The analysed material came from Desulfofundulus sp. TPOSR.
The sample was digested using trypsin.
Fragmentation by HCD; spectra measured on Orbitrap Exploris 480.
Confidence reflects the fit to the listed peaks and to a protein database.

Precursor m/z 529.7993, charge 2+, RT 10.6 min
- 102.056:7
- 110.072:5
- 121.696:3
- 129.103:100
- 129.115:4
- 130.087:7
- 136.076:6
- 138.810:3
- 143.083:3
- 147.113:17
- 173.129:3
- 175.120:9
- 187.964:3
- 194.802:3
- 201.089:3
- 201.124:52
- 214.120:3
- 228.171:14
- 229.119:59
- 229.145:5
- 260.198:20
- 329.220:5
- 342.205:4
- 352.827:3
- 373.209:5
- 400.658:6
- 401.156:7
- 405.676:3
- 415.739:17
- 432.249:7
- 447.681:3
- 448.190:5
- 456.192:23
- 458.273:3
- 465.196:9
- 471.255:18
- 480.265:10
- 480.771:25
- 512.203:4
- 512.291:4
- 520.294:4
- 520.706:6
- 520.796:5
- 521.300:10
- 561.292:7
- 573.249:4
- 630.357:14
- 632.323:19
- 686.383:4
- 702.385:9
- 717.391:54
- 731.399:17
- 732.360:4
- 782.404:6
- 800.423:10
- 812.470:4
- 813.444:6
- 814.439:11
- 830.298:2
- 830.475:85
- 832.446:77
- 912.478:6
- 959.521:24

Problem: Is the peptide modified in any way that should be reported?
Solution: Nope.

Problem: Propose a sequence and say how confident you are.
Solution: VELSTRPEK
Estimated confidence: firm, 99%

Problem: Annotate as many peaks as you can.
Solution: 102.056: Imm-E, 129.103: y1-H2O, 129.115: Imm-R, 130.087: y1-NH3, 147.113: y1, 201.124: a2, 229.119: b2, 342.205: b3, 373.209: y3, 415.739: y7(2+), 458.273: int(LSTR), 471.255: y8-H2O(2+), 480.265: y8(2+), 512.291: y4-NH3, 520.796: precursor-H2O(2+), 630.357: y5, 686.383: b6, 717.391: y6, 812.470: y7-H2O, 813.444: y7-NH3, 830.475: y7, 912.478: b8, 959.521: y8